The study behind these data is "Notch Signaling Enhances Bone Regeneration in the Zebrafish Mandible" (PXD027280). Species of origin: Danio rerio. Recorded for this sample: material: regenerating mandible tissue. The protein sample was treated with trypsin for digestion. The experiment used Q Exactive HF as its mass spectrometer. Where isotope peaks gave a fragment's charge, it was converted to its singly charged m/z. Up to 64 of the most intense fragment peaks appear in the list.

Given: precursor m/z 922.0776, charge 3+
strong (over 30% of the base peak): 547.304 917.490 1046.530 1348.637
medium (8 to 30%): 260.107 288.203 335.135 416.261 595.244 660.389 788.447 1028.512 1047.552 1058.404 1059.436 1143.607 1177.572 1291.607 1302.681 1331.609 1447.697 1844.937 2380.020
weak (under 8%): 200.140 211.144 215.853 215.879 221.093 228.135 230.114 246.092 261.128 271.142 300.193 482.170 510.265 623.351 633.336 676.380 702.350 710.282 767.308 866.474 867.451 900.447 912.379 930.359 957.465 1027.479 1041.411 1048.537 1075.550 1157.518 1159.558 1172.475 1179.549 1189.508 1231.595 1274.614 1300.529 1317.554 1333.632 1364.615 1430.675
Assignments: 200.140 [int(QV-CO)], 221.093 [b2], 228.135 [int(QV)], 246.092 [int(NM)], 260.107 [int(QM)], 261.128 [int(M[Oxidation]L)], 271.142 [int(VGN)], 288.203 [y2], 335.135 [b3], 416.261 [y3], 482.170 [b4], 547.304 [y4], 660.389 [y5], 710.282 [b6], 767.308 [b7], 788.447 [y6], 900.447 [y7-NH3], 917.490 [y7], 930.359 [b8], 1028.512 [y8-H2O], 1041.411 [b9-NH3], 1046.530 [y8], 1159.558 [y9-H2O], 1177.572 [y9], 1291.607 [y10], 1331.609 [y11-NH3], 1348.637 [y11], 1430.675 [y12-NH3], 1447.697 [y12]
Suggested sequence: YGNM[Oxidation]LN[Deamidated]GYQMQVGNMEEQLMQLR (near certain, 98%)
Mods: oxidation on M4 and deamidation on N6
Error: -0.5 ppm
Matched intensity: 68%
Cleavages seen: 17 of 22
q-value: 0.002
Protein match: Keratin 91 (krt91, Q6DHB6)
Protein's organism: Danio rerio